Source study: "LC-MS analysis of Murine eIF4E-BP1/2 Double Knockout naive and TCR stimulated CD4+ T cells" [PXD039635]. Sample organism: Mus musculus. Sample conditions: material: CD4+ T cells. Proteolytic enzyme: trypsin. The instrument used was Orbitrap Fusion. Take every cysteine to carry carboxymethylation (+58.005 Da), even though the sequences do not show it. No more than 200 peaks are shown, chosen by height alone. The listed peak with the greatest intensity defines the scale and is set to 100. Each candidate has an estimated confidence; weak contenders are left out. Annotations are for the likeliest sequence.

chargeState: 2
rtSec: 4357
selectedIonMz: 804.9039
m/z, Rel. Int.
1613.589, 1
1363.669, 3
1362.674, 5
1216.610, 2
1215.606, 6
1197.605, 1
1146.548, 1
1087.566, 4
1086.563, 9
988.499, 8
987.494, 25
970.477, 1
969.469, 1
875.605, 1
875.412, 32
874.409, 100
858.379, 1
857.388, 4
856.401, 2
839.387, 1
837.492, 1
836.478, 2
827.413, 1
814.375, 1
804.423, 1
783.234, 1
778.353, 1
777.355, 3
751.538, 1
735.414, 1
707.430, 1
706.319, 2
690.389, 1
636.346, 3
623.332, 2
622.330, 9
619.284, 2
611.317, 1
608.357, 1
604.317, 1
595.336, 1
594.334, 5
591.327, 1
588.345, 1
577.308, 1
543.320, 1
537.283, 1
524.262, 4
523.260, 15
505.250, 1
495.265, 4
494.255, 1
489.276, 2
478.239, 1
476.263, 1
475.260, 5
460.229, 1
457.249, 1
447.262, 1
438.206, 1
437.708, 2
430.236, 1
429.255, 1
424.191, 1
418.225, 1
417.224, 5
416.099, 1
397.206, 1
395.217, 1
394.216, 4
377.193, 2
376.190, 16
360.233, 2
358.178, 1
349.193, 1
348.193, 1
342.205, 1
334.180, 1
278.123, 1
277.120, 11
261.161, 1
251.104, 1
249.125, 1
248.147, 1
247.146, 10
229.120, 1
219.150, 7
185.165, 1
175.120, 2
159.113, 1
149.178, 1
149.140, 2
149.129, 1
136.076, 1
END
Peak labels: 175.120 -> y1, 219.150 -> a2, 229.120 -> int(EV), 247.146 -> b2, 248.147 -> b2+i, 249.125 -> int(FE-CO), 277.120 -> int(FE), 278.123 -> int(FE)+i, 342.205 -> int(EVI), 358.178 -> int(VFE-H2O), 376.190 -> int(VFE), 377.193 -> int(VFE)+i, 394.216 -> b3, 395.217 -> b3+i, 417.224 -> y3, 418.225 -> y3+i, 437.708 -> y8(2+), 438.206 -> y8(2+)+i, 475.260 -> int(VFEV), 476.263 -> int(VFEV)+i, 489.276 -> int(FEVI), 494.255 -> y9(2+), 495.265 -> a4, 505.250 -> b4-H2O, 523.260 -> b4, 524.262 -> b4+i, 594.334 -> a5, 595.336 -> a5+i, 604.317 -> b5-H2O, 619.284 -> y5, 622.330 -> b5, 623.332 -> b5+i, 706.319 -> y6, 735.414 -> b6, 777.355 -> y7, 778.353 -> y7+i, 856.401 -> y8-H2O, 857.388 -> y8-NH3, 874.409 -> y8, 875.412 -> y8+i, 987.494 -> y9, 988.499 -> y9+i, 1086.563 -> y10, 1087.566 -> y10+i, 1197.605 -> y11-H2O, 1215.606 -> y11, 1216.610 -> y11+i, 1362.674 -> y12, 1363.669 -> y12+i
Matches: {"FVFEVIPASSDQNR": "99%"}
PTMs: none | Error: -0.7 ppm | Share of listed intensity explained: 88% | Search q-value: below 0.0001 | Protein match: Rho GTPase-activating protein 25 (Arhgap25, Q8BYW1) | Neutral mass: 1607.793 Da